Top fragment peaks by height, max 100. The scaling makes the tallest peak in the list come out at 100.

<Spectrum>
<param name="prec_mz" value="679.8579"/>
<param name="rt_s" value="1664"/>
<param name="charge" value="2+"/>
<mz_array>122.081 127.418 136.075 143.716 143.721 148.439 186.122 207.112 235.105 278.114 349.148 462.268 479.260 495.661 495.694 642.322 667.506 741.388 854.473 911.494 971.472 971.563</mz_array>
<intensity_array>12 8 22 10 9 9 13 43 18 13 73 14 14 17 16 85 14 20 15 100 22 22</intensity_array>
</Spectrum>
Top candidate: AYNVGIVYGFQK
Conf.: secure
Mass error: -1.3 ppm
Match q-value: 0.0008
Organism: Spironucleus salmonicida
Order not fixed by the main ion series: A1-Y2, G9-K12
Fragment assignments: 911.49 (y_8), 642.32 (y_5), 349.15 (b_3), 207.11 (a_2), 136.08 (Y immonium), 741.39 (y_6), 235.11 (b_2), 854.47 (y_7), 479.26 (y_4), 278.11 (int. YN)

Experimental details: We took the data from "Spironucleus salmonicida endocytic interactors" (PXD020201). Species: Spironucleus salmonicida. Recorded for this sample: extract: native anti-HA co-immunoprecipitation eluate. The digestion used trypsin. These spectra were measured on Orbitrap Fusion Lumos.